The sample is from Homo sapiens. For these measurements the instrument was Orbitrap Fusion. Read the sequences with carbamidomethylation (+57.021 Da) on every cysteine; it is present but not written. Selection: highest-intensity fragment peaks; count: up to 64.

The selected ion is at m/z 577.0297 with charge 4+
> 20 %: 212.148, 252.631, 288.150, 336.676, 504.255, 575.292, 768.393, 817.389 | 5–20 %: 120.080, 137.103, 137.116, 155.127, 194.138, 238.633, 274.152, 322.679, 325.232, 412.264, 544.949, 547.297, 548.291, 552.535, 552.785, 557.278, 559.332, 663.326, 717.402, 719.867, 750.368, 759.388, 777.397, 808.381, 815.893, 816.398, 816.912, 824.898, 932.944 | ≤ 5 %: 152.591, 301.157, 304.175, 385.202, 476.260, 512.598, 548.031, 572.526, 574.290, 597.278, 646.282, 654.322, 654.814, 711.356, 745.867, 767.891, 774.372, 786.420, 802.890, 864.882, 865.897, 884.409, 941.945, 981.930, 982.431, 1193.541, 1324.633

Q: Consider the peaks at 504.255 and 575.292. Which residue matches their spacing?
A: The distance between the peaks is 71.037, which fits the residue mass of alanine (A), 71.037.

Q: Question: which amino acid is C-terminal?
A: Lysine, K.

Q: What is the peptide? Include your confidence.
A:
  HR[Label:13C(6)15N(4)]AEAPPLER[Label:13C(6)15N(4)]EDS[Phospho]GTFSLGK[Label:13C(6)15N(2)] (confidence 99%)

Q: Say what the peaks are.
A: 120.080 is Imm-F; 137.116 is y1-H2O; 152.591 is b2 2+; 155.127 is y1; 194.138 is y2-H2O; 212.148 is y2; 252.631 is b4 2+; 288.150 is b5 2+; 304.175 is b2; 325.232 is y3; 336.676 is b6 2+; 385.202 is b7 2+; 412.264 is y4; 476.260 is a4; 504.255 is b4; 547.297 is a5; 548.291 is a5 13C; 552.535 is precursor-H3PO4 4+; 552.785 is precursor-H3PO4 4+ 13C; 557.278 is b5-H2O; 559.332 is y5; 572.526 is precursor-H2O 4+; 575.292 is b5; 663.326 is y12-H3PO4 2+; 711.356 is b12 2+; 717.402 is y7; 719.867 is y13-H3PO4 2+; 745.867 is b13-H3PO4 2+; 750.368 is internal-PLER[Label:13C(6)15N(4)]ED; 768.393 is y14-H3PO4 2+; 774.372 is b14-H3PO4 2+; 786.420 is y8-H3PO4; 808.381 is y14-H2O 2+; 816.912 is y15-H3PO4 2+; 817.389 is y14 2+; 824.898 is b15-H3PO4 2+; 864.882 is b15-H2O 2+; 941.945 is b17-H3PO4 2+; 981.930 is b17-H2O 2+; 982.431 is b17-H2O 2+ 13C

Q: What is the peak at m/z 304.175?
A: What appears at m/z 304.175 is b2, namely the first 2 residues (HR), charge 1+.

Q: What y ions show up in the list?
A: y1, y2, y3, y4, y5, y7 and y14.